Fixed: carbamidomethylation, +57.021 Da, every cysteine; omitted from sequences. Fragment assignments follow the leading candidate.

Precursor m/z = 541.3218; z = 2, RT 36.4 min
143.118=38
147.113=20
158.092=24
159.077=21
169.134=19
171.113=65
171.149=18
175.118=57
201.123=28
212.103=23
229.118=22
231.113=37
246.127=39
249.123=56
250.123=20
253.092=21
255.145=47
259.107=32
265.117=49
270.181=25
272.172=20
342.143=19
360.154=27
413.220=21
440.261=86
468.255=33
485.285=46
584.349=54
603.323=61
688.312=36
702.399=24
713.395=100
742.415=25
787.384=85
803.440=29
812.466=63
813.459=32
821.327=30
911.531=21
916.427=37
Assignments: y1 175.118; y4 485.285; y5 584.349; y6 713.395; y7 812.466; y8 911.531; b2 171.113; b3 270.181; y1-NH3 158.092; y4-NH3 468.255; a2 143.118
First choice: VAVVEVPNVR 0.99
PTMs: none
Calculated monoisotopic mass: 1080.6291 Da
Mass error: -0.1 ppm
Matched intensity: 35%
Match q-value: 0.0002
Source protein: Cell division control protein 48 (MMYC01_207717, A0A175VYV0)
Position in protein: 487-496
Taxon: Madurella mycetomatis
Peptide ends: one end was not made by the enzyme

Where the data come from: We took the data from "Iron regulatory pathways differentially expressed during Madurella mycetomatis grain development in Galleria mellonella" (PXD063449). Species of origin: Madurella mycetomatis. Experimental condition: strain: MM55; material: mycelia; treatment: iron limitation; time: 7 days; medium: iron-deplete yeast nitrogen base with glucose and glutamine, pH 6.5; extract: SDS lysate, FASP tryptic digest. The digesting enzyme was trypsin. The instrument was Q Exactive, and the fragmentation method was HCD.